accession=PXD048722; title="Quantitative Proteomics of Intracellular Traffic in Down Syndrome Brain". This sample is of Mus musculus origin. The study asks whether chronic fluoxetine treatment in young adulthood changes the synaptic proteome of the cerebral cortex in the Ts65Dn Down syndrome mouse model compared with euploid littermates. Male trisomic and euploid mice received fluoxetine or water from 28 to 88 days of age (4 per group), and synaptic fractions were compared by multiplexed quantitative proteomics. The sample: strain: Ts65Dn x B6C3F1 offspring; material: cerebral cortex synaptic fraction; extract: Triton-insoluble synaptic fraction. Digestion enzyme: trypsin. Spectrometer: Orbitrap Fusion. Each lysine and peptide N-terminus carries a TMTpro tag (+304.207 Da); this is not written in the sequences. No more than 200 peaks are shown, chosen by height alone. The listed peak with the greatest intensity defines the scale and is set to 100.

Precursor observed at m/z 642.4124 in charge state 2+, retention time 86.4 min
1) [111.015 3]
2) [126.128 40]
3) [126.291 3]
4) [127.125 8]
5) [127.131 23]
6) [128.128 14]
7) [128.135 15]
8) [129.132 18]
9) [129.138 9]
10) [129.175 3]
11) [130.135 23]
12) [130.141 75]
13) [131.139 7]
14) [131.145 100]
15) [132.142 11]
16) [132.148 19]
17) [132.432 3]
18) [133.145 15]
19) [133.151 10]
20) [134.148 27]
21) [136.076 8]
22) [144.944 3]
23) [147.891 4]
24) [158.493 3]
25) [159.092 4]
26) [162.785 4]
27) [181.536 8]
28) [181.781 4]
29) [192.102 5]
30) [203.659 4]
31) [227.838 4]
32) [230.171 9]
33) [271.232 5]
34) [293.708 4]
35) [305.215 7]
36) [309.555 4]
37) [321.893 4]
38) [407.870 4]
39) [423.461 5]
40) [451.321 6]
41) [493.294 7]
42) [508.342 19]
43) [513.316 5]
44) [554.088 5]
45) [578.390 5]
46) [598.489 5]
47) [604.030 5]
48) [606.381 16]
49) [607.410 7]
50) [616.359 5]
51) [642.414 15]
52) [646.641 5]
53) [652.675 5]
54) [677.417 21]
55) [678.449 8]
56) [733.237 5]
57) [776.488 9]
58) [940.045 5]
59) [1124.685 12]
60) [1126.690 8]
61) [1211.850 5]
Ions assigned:
y1: 451.321
y2: 508.342
y3: 607.410
y4: 678.449
b2: 493.294
b3: 606.381
b4: 677.417
b5: 776.488
a3: 578.390
prec 2+: 642.414
whole tag: 305.215
reporter: 126.128
reporter: 127.125
reporter: 127.131
reporter: 128.128
reporter: 128.135
reporter: 129.132
reporter: 129.138
reporter: 130.135
reporter: 130.141
reporter: 131.139
reporter: 131.145
reporter: 132.142
reporter: 132.148
reporter: 133.145
reporter: 133.151
reporter: 134.148
Peptide call: STLAVGK
ID confidence: very strong
Modifications: only the fixed ones | Monoisotopic mass: 1282.8106 Da | Explained intensity: 76% | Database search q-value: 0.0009 | Neutral mass: 1282.810 Da